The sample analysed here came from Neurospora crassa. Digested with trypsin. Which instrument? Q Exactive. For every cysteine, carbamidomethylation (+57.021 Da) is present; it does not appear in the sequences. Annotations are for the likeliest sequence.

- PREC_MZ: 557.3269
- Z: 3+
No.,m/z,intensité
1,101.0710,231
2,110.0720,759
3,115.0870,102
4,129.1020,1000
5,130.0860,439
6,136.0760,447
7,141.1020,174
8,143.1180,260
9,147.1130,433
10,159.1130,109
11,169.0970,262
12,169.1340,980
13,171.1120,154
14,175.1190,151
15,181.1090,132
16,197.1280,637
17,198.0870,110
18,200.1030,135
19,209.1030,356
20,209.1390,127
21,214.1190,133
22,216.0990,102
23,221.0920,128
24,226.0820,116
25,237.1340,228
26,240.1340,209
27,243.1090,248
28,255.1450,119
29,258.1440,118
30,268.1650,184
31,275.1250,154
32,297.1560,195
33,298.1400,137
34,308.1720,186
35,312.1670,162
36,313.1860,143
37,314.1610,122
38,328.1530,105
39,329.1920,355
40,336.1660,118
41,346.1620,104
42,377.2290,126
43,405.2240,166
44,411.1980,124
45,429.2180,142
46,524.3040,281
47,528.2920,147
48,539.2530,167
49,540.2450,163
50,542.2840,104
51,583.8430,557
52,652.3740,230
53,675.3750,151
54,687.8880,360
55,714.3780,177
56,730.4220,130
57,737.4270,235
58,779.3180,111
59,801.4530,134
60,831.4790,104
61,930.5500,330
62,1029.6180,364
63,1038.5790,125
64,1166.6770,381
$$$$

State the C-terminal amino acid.
Lysine, written K.

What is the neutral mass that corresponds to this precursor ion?
M = (m/z − 1.00728) × 3 = 1668.959 Da.

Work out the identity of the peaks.
101.07 is Q immonium; 110.07 is H immonium; 129.10 is y1-H2O; 130.09 is y1-NH3; 143.12 is int(VA-CO); 147.11 is y1; 169.13 is a2; 171.11 is int(VA); 181.11 is int(AH-CO); 197.13 is b2; 209.10 is int(AH); 209.14 is int(HV-CO); 237.13 is int(HV); 240.13 is y4 2+; 258.14 is y2-NH3; 268.17 is int(PVA); 275.13 is int(HH); 308.17 is int(VAH); 346.16 is int(AHH); 405.22 is int(PVAH); 524.30 is y14 3+; 542.28 is int(PVAHH); 583.84 is y10 2+; 652.37 is y11 2+; 675.38 is y6; 687.89 is y12 2+; 737.43 is y13 2+; 831.48 is y7; 930.55 is y8; 1029.62 is y9; 1166.68 is y10

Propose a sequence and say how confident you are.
{"VPVAHHVVRPVFGQK": "very high"}